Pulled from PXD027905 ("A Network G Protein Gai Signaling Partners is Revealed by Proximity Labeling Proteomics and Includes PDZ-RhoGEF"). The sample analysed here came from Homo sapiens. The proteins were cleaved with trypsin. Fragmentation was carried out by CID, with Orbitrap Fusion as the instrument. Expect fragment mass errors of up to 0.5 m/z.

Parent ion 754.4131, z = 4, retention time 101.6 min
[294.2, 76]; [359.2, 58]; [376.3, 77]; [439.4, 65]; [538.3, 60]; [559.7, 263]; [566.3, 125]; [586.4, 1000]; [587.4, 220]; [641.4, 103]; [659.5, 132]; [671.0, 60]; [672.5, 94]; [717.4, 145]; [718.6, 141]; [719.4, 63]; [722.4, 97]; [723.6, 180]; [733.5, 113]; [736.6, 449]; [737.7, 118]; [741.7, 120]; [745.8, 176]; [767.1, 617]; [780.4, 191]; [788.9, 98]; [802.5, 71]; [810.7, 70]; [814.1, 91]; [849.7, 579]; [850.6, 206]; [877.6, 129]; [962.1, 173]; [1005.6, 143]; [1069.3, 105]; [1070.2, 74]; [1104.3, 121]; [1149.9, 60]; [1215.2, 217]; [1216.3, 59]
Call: (+229.16)-APPAPPK(+229.16)PEPGEAPGASQC(+57.02)MPLK(+229.16), probability 99%
PTMs: a TMT 6/10/11-plex tag on the N-terminus, a TMT 6/10/11-plex tag on K7, carbamidomethylation on C19 and a TMT 6/10/11-plex tag on K23
Molecular formula: C126[13C]12H223N30[15N]3O37S2
Theoretical neutral mass: 3013.6338 Da
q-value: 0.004
Source protein: ETS domain-containing transcription factor ERF (ERF, P50548)
Location: 459-481
Species: Homo sapiens
Explained peaks:
376.3 → y1
439.4 → y5++
559.7 → b7++
566.3 → b4
586.4 → y3
587.4 → y3 isotope
659.5 → y10++
672.5 → b9++
717.4 → y4
814.1 → b12++
849.7 → b13++
877.6 → y5
962.1 → b16++
1005.6 → y6 or b17++
1149.9 → b19++
1215.2 → b20++